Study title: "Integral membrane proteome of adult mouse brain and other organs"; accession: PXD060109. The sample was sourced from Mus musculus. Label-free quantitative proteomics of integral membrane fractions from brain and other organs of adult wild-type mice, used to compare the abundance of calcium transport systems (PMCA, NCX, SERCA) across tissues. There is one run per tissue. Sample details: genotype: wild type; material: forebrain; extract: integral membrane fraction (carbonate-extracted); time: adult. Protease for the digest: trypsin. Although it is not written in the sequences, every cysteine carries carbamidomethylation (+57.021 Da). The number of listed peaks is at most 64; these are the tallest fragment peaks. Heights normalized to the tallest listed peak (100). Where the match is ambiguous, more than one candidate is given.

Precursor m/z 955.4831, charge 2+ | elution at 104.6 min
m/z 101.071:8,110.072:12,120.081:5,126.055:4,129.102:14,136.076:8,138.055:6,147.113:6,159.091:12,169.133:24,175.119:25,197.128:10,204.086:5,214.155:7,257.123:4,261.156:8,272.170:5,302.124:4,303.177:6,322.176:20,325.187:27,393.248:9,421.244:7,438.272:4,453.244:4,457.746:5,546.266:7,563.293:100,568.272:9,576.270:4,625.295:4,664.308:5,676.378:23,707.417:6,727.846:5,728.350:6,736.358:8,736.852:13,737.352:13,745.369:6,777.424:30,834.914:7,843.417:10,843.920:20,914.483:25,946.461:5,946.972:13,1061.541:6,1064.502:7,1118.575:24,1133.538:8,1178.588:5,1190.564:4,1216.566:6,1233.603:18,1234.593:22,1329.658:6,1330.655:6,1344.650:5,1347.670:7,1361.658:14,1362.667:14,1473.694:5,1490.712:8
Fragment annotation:
| m/z | ion |
|---|---|
| 175.119 | y1 +R |
| 303.177 | y2 +Q |
| 563.293 | y4 +PY |
| 676.378 | y5 +L |
| 777.424 | y6 +T |
| 914.483 | y7 +H |
| 1118.575 | y9 +GF |
| 1233.603 | y10 +D |
| 1361.658 | y11 +Q |
| 745.369 | y12 2+ +Q |
| 843.417 | y14 2+ +PV |
| 322.176 | b3 +[-17.0265]-QLP |
| 421.244 | b4 +V |
| 1133.538 | b10 |
| 1234.593 | b11 +T |
| 1347.670 | b12 +L |
| 546.266 | y4-NH3 |
| 736.358 | y12-H2O 2+ |
| 736.852 | y12-NH3 2+ |
| 834.914 | y14-NH3 2+ |
| 1216.566 | b11-H2O |
| 1329.658 | b12-H2O |
| 197.128 | a2 |
| 393.248 | a4 |
| 946.972 | prec-NH3 2+ |
| 257.123 | int. QQ |
| 325.187 | int. PVQ |
| 438.272 | int. LPVQ |
| 453.244 | int. PVQQ |
| 568.272 | int. PVQQD |
| 625.295 | int. PVQQDG |
| 101.071 | immonium Q |
| 110.072 | immonium H |
| 120.081 | immonium F |
| 136.076 | immonium Y |
| 737.352 | y12-NH3 2+ isotope |
| 843.920 | y14 2+ isotope |
| 1330.655 | b12-H2O isotope |
| 1362.667 | y11 isotope |
Shortlist:
  [-17.0265]-QLPVQQDGFHTLPYQR (confident)
Mods: cyclisation to pyroglutamate on the N-terminus
Intensity explained: 77%
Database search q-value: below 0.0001
Taxon: Mus musculus
Neutral mass: 1908.952 Da